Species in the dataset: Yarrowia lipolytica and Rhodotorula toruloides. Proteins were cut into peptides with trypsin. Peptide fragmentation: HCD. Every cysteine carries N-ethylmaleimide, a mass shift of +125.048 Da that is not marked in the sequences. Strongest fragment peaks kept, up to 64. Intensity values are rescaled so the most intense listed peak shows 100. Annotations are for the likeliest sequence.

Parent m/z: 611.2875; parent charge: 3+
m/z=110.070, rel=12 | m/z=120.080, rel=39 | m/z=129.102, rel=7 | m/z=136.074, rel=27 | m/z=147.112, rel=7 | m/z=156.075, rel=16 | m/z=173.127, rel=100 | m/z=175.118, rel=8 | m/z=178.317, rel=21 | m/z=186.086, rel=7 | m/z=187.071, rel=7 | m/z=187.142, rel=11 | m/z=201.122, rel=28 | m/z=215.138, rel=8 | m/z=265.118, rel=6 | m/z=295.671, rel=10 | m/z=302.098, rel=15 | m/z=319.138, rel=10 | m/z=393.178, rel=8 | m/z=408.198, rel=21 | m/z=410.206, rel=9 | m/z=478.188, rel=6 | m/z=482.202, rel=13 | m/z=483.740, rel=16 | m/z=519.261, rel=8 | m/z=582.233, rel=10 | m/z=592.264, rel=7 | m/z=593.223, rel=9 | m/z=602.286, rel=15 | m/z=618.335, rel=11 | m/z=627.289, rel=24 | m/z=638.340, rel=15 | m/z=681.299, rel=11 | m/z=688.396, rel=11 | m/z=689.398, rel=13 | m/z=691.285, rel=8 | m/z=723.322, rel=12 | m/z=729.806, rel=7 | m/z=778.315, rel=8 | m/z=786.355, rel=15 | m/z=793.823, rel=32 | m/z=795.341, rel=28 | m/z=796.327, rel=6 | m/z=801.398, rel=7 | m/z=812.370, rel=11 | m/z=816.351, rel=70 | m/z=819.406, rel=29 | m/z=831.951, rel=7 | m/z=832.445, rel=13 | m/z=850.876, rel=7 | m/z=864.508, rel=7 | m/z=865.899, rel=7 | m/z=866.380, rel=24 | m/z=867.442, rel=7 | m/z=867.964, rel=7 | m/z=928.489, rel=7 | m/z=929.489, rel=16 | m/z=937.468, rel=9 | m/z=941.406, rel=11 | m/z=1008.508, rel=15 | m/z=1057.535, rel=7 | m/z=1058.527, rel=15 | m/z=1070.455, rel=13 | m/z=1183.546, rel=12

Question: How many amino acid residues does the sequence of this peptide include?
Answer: Residue count: 17.

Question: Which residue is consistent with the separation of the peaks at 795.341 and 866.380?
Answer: The spacing of 71.039 matches alanine (A), whose residue mass is 71.037.

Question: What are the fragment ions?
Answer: y1 +H at 156.08 | y2 +Y at 319.14 | y3 +Y at 482.20 | y5 +AQ at 681.30 | y6 +N at 795.34 | y7 +A at 866.38 | b5 at 408.20 | b7 +PI at 618.34 | b9 +SN at 819.41 | b9++ at 410.21 | b10++ +F at 483.74 | b11++ +A at 519.26 | y6-NH3 at 778.32 | b9-H2O at 801.40 | imm(H) at 110.07 | imm(F) at 120.08 | imm(Y) at 136.07

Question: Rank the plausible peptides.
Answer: {"GGHGVPISNFANAQYYH": "high"}

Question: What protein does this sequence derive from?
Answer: Aspartyl proteinase (AAT19DRAFT_9950, A0A2T0A1H4, Rhodotorula toruloides), residues 89 to 105 (not unique: other genes encoding it, 2).

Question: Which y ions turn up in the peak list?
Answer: y1, y2, y3, y5, y6 and y7.